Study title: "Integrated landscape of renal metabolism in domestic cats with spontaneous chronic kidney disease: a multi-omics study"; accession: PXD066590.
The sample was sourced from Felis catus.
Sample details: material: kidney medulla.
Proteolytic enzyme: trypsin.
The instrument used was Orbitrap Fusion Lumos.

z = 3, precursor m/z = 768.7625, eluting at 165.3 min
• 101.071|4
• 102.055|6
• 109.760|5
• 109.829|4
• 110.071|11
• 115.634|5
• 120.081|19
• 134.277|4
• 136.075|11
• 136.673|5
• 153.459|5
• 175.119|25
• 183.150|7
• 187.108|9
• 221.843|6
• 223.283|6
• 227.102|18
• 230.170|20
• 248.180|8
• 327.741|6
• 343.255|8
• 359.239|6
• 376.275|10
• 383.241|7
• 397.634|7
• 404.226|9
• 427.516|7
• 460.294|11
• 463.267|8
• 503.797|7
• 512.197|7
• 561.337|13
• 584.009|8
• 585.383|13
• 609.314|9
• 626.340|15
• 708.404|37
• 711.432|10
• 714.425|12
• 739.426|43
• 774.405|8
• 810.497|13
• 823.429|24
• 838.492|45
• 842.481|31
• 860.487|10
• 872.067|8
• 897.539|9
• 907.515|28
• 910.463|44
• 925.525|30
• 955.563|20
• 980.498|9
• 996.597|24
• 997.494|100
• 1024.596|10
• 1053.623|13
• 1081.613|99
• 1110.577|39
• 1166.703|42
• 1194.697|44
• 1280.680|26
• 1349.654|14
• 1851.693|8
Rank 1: (+42.01)-ALRWGIVSVGLISSDFTTALR, 99%
Mods: acetylation on the N-terminus | Organism: Felis catus | Precursor neutral mass: 2303.266 Da
Ions assigned: 120.08 immonium F, 175.12 y1, 187.11 VS internal, 359.24 y3, 383.24 b3, 463.27 b8++, 503.80 b9-H2O++, 561.34 y5, 609.31 b5-NH3, 626.34 b5, 708.40 y6, 711.43 a6, 739.43 b6, 810.50 a7, 823.43 y7, 838.49 b7, 907.52 b8-H2O, 910.46 y8, 925.53 b8, 996.60 a9, 997.49 y9, 1024.60 b9, 1053.62 a10, 1081.61 b10, 1110.58 y10, 1166.70 a11, 1194.70 b11, 1280.68 y12